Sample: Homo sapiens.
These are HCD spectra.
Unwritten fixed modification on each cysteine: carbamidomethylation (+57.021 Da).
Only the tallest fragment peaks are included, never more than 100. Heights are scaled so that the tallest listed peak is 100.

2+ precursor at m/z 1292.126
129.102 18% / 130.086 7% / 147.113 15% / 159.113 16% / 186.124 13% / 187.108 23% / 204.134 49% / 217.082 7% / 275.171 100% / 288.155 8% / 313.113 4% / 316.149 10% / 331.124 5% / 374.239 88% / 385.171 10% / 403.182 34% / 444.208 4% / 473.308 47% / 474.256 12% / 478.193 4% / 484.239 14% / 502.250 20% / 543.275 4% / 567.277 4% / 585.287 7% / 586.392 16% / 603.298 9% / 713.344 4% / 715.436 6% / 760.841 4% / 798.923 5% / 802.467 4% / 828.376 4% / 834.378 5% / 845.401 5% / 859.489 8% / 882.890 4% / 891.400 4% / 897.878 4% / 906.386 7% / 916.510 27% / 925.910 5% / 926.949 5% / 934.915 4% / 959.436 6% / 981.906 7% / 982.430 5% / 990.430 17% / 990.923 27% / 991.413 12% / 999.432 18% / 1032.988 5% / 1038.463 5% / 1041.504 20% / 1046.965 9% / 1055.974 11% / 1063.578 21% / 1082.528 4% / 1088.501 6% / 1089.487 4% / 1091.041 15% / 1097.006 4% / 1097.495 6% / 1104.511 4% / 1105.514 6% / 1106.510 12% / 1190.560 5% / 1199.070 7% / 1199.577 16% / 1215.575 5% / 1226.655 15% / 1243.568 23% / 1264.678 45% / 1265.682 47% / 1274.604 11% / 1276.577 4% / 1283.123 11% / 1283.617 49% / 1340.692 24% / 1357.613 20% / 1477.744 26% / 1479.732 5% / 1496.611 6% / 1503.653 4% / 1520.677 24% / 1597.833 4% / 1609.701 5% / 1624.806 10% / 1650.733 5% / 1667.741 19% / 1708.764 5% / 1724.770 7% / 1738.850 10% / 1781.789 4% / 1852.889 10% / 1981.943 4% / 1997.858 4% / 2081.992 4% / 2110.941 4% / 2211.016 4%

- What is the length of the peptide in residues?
  24 residues.

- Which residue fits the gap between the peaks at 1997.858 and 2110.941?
  The gap comes to 113.083. The residue that fits is leucine or isoleucine (L/I), residue mass 113.084.

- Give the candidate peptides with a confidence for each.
  SVTDVTQNNFHNYFGGSEIVVAGK, 99%

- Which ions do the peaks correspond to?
  147.113 y1, 204.134 y2, 275.171 y3, 374.239 y4, 473.308 y5, 586.392 y6, 715.436 y7, 802.467 y8, 859.489 y9, 916.510 y10, 1063.578 y11, 1340.692 y13, 1477.744 y14, 1624.806 y15, 1738.850 y16, 1852.889 y17, 926.949 y17^2, 2081.992 y19, 1041.504 y19^2, 1091.041 y20^2, 1199.070 y22^2, 187.108 b2, 288.155 b3, 403.182 b4, 502.250 b5, 603.298 b6, 845.401 b8, 959.436 b9, 1106.510 b10, 1243.568 b11, 1357.613 b12, 1520.677 b13, 760.841 b13^2, 1667.741 b14, 834.378 b14^2, 1724.770 b15, 1781.789 b16, 891.400 b16^2, 934.915 b17^2, 1997.858 b18, 999.432 b18^2, 2110.941 b19, 1055.974 b19^2, 1105.514 b20^2, 1190.560 b22^2, 129.102 y1-18, 130.086 y1-17, 186.124 y2-18, 1032.988 y19-17^2, 1082.528 y20-17^2, 385.171 b4-18, 484.239 b5-18, 585.287 b6-18, 713.344 b7-18, 828.376 b8-17, 1088.501 b10-18, 1089.487 b10-17, 1503.653 b13-17, 882.890 b16-17^2, 925.910 b17-18^2, 990.430 b18-18^2, 990.923 b18-17^2, 1046.965 b19-18^2, 1097.006 b20-17^2, 159.113 a2, 474.256 a5, 1215.575 a11, 1283.123 parent-18^2, 1283.617 parent-17^2, 217.082 int TD, 316.149 int VTD, 331.124 int GGSE, 444.208 int DVTQ, 1199.577 y22^2 iso1

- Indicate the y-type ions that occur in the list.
  y1, y2, y3, y4, y5, y6, y7, y8, y9, y10, y11, y13, y14, y15, y16, y17, y19, y20 and y22.

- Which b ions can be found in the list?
  b2, b3, b4, b5, b6, b8, b9, b10, b11, b12, b13, b14, b15, b16, b17, b18, b19, b20 and b22.